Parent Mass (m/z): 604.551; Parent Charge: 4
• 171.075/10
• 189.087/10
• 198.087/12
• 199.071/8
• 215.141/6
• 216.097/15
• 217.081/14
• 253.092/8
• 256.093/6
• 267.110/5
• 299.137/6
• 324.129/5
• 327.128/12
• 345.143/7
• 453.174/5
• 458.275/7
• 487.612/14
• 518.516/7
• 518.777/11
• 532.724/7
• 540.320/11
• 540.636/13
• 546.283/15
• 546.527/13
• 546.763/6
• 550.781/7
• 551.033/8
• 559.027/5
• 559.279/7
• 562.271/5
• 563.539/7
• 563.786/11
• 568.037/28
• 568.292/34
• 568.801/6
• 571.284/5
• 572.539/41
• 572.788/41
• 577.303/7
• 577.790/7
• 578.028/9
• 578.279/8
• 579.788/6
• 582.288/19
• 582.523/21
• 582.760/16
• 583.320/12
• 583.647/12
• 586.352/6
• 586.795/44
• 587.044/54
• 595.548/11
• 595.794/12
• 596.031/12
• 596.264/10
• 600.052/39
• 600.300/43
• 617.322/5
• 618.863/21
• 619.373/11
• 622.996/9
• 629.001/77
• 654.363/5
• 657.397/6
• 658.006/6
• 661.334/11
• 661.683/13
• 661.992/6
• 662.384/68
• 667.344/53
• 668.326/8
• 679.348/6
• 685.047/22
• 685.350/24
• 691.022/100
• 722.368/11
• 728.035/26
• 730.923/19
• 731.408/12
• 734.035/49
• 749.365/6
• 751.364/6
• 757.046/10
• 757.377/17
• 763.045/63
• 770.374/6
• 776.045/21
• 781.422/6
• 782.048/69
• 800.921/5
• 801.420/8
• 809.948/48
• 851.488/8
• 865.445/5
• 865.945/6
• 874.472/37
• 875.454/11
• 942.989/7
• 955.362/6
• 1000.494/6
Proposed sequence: AGSEADHEGTHSTKRGHAKSRPV, very strong, 99%
Molecular formula: C98H159N37O35; Calculated monoisotopic mass: 2414.1799 Da; Matched intensity: 64%; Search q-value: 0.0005; Source protein: Fibrinogen alpha chain (FGA, P02671); Position in protein: 607-629; Order not shown by the fragments: T13-R15, G16-H17, A18-K19, S20-R21, P22-V23
Fragment matches: 691.022 (y19(3+)); 629.001 (y17(3+)); 782.048 (y22(3+)); 662.384 (y12(2+)); 763.045 (y21(3+)); 587.044 (y22(4+) 13C); 667.344 (y18(3+)); 734.035 (y20(3+)); 809.948 (y15(2+)); 586.795 (y22(4+)); 600.300 (parent-NH3(4+)); 572.788 (y21(4+) 13C); 572.539 (y21(4+)); 600.052 (parent-H2O(4+)); 874.472 (y16(2+)); 618.863 (y11(2+)); 730.923 (y13(2+)); 216.097 (b3); 217.081 (internal SE); 487.612 (y13(3+)); 583.320 (y16(3+)); 327.128 (b4-H2O); 198.087 (b3-H2O); 189.087 (internal ST); 171.075 (internal ST-H2O); 199.071 (internal SE-H2O); 551.033 (y20(4+) 13C); 801.420 (y15-NH3(2+)); 253.092 (internal DH); 851.488 (y8); 345.143 (b4); 550.781 (y20(4+)); 942.989 (y17(2+)); 458.275 (y4); 657.397 (y6); 865.945 (y16-NH3(2+)); 215.141 (y2); 955.362 (b10); 1000.494 (y18(2+)); 781.422 (y14(2+)); 324.129 (internal ADH); 453.174 (internal EADH); 267.110 (internal HE)

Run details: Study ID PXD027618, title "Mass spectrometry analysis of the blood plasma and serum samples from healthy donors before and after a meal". Taxonomy: Homo sapiens. Sample details: material: blood serum; clinical group: healthy; extract: endogenous peptides (below 10 kDa ultrafiltrate, C18 desalted). The experiment did not involve protease digestion of the sample. Tandem mass spectra were obtained on Q Exactive HF.